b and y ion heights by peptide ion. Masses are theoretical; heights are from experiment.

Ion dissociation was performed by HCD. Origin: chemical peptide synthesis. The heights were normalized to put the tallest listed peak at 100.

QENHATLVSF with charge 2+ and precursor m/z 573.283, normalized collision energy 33
166.086; 100 = y1
253.118; 76 = y2
341.151; 7 = b6^2+
509.210; 5 = b4
580.247; 12 = b5
681.295; 25 = b6
794.379; 37 = b7
893.448; 16 = b8
980.480; 7 = b9

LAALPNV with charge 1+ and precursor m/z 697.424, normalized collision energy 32
185.128; 15 = b2
232.129; 12 = y2
256.166; 48 = b3
329.182; 100 = y3
369.250; 3 = b4
442.266; 5 = y4

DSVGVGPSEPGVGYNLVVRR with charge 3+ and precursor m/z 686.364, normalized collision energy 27
203.066; 3 = b2
302.135; 2 = b3
359.156; 15 = b4
458.225; 6 = b5
615.359; 11 = y11^2+
679.881; 1 = y12^2+
723.397; 2 = y13^2+
771.923; 33 = y14^2+
800.434; 100 = y15^2+
849.968; 12 = y16^2+
878.479; 35 = y17^2+
928.013; 2 = y18^2+

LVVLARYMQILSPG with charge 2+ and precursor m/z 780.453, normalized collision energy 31
173.092; 100 = y2
213.160; 13 = b2
260.124; 33 = y3
312.228; 5 = b3
425.312; 1 = b4
537.810; 15 = b9^2+
594.352; 3 = b10^2+
652.450; 3 = b6
694.410; 2 = b12^2+
815.514; 2 = b7
946.554; 7 = b8
1074.613; 24 = b9
1135.593; 1 = y10
1187.697; 22 = b10
1248.677; 2 = y11
1300.781; 24 = b11
1347.745; 1 = y12
1387.813; 41 = b12

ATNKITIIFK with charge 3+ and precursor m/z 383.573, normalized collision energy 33
147.113; 63 = y1
173.092; 12 = b2
294.181; 100 = y2
407.265; 38 = y3
415.230; 8 = b4
520.349; 10 = y4
528.314; 9 = b5
621.397; 27 = y5
629.362; 12 = b6
734.481; 20 = y6
862.576; 7 = y7

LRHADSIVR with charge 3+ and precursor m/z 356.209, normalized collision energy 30
175.119; 55 = y1
194.139; 2 = y3^2+
204.129; 45 = b3^2+
239.648; 11 = b4^2+
270.192; 44 = b2
274.187; 80 = y2
297.161; 67 = b5^2+
340.677; 13 = b6^2+
387.271; 32 = y3
399.217; 6 = y7^2+
407.251; 86 = b3
474.303; 100 = y4
477.267; 17 = y8^2+
478.288; 10 = b4
589.330; 55 = y5
593.315; 17 = b5
660.367; 13 = y6
680.347; 13 = b6
793.432; 1 = b7
797.426; 1 = y7

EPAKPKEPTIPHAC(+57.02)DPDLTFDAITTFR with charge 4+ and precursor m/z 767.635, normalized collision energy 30
175.119; 12 = y1
227.103; 2 = b2
319.187; 1 = y5^2+
322.187; 7 = y2
423.235; 22 = y3
426.235; 5 = b4
485.753; 2 = y8^2+
524.283; 100 = y4
628.637; 7 = b17^3+
637.367; 61 = y5
663.364; 1 = b12^2+
700.014; 4 = b19^3+
708.404; 63 = y6
787.379; 2 = b21^3+
823.431; 95 = y7
836.412; 17 = b15^2+
942.451; 44 = b17^2+
970.499; 53 = y8
988.962; 2 = y17^2+
998.993; 27 = b18^2+
1049.517; 14 = b19^2+
1071.547; 18 = y9
1091.609; 7 = b10
1216.084; 2 = b22^2+

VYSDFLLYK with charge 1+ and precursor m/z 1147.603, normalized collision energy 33
147.113; 29 = y1
310.176; 70 = y2
350.171; 13 = b3
423.260; 81 = y3
465.198; 100 = b4
536.344; 49 = y4
612.266; 98 = b5
683.413; 46 = y5
725.350; 76 = b6
798.440; 20 = y6
838.435; 22 = b7

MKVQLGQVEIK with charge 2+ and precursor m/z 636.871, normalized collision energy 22
147.113; 22 = y1
260.143; 78 = b2
260.197; 46 = y2
359.211; 45 = b3
389.239; 11 = y3
487.270; 12 = b4
507.303; 7 = y9^2+
563.818; 4 = b10^2+
571.351; 33 = y10^2+
600.354; 34 = b5
616.366; 5 = y5
657.375; 4 = b6
673.388; 68 = y6
785.434; 5 = b7
786.472; 33 = y7
884.502; 7 = b8
914.531; 49 = y8
1013.599; 100 = y9
1126.629; 15 = b10
1141.694; 3 = y10

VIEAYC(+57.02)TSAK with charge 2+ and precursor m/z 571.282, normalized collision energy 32
147.113; 3 = y1
213.160; 37 = b2
218.150; 2 = y2
305.182; 8 = y3
342.202; 7 = b3
365.165; 4 = y6^2+
406.230; 10 = y4
413.239; 2 = b4
521.747; 1 = y9^2+
566.260; 14 = y5
729.324; 22 = y6
800.361; 35 = y7
929.403; 100 = y8
1042.487; 8 = y9

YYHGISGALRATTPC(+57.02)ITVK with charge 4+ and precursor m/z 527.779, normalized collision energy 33
147.113; 66 = y1
246.181; 34 = y2
327.134; 3 = b2
347.229; 58 = y3
359.202; 100 = y6^2+
361.169; 3 = b6^2+
389.680; 3 = b7^2+
460.313; 52 = y4
464.193; 51 = b3
521.214; 39 = b4
559.791; 5 = b10^2+
594.661; 15 = y17^3+
595.309; 20 = b11^2+
620.344; 55 = y5
630.361; 21 = y11^2+
634.298; 31 = b5
645.833; 44 = b12^2+
649.016; 4 = y18^3+
665.879; 24 = y12^2+
694.390; 49 = y13^2+
696.357; 37 = b13^2+
717.396; 96 = y6
721.330; 8 = b6
737.906; 57 = y14^2+
778.352; 8 = b7
822.959; 24 = y16^2+
824.899; 8 = b15^2+
849.389; 3 = b8
990.529; 3 = y9

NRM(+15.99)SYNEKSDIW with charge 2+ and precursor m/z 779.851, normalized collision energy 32
205.097; 12 = y1
271.151; 7 = b2
318.181; 13 = y2
418.187; 4 = b3
505.219; 8 = b4
520.240; 4 = y4
563.751; 16 = b9^2+
621.264; 100 = b10^2+
648.335; 6 = y5
668.282; 13 = b5
677.806; 20 = b11^2+
782.325; 17 = b6
911.368; 41 = b7
1039.463; 14 = b8
1241.521; 8 = b10

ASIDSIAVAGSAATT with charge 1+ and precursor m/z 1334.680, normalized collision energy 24
387.187; 6 = b4
474.219; 5 = b5
507.241; 4 = y6
578.278; 41 = y7
587.304; 24 = b6
658.341; 50 = b7
677.346; 45 = y8
748.384; 50 = y9
757.409; 85 = b8
828.446; 90 = b9
861.468; 6 = y10
885.468; 54 = b10
948.500; 5 = y11
972.500; 45 = b11
1043.537; 44 = b12
1114.574; 100 = b13
1176.611; 2 = y13
1215.622; 74 = b14

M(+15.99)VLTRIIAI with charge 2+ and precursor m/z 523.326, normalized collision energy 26
132.102; 29 = y1
203.139; 70 = y2
247.111; 43 = b2
309.176; 10 = b5^2+
316.223; 5 = y3
360.195; 24 = b3
365.718; 53 = b6^2+
422.260; 37 = b7^2+
457.778; 52 = b8^2+
461.243; 2 = b4
585.408; 9 = y5
617.344; 9 = b5
686.456; 45 = y6
730.428; 43 = b6
799.540; 100 = y7
843.512; 63 = b7
898.608; 8 = y8
914.549; 33 = b8